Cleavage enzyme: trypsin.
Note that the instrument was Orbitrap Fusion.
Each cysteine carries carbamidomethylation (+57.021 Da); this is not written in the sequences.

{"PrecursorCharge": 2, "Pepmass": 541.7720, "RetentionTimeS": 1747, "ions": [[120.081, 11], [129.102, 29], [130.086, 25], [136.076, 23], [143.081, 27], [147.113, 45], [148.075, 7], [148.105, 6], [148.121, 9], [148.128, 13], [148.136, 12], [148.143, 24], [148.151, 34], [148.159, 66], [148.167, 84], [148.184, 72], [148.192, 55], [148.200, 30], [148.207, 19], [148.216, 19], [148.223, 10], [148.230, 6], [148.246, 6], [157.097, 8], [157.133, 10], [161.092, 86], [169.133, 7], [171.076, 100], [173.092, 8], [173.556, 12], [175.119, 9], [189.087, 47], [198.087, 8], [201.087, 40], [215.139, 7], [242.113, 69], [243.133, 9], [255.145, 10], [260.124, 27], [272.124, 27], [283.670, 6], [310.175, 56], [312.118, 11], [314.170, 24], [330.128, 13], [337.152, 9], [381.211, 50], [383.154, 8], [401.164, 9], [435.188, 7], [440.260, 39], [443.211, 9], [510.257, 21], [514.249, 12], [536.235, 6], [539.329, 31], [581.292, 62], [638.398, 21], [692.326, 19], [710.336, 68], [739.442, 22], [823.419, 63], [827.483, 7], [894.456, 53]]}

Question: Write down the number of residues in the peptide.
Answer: 10 residues in total.

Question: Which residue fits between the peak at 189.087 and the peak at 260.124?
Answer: The gap amounts to 71.037; the matching residue is alanine (A) at residue mass 71.037.

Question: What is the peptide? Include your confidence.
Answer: {"TSALEAEAYK": "high"}

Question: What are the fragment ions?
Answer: 129.102 is y1-H2O, 130.086 is y1-NH3, 136.076 is immonium Y, 147.113 is y1, 161.092 is a2, 171.076 is b2-H2O, 173.092 is internal EA-CO, 189.087 is b2, 201.087 is internal EA, 215.139 is internal LE-CO, 242.113 is b3-H2O, 243.133 is internal LE, 260.124 is b3, 272.124 is internal AEA, 310.175 is y2, 312.118 is internal EAE-H2O, 314.170 is internal ALE, 330.128 is internal EAE, 381.211 is y3, 401.164 is internal EAEA, 435.188 is internal AEAY, 443.211 is internal LEAE, 510.257 is y4, 581.292 is y5, 692.326 is y6-H2O, 710.336 is y6, 823.419 is y7, 894.456 is y8

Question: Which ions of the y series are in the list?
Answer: y1, y2, y3, y4, y5, y6, y7 and y8.

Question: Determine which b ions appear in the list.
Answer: b2 and b3.

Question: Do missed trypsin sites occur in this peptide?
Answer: No.

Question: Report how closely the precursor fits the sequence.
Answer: The deviation from the calculated m/z of 541.7719 is +0.3 ppm.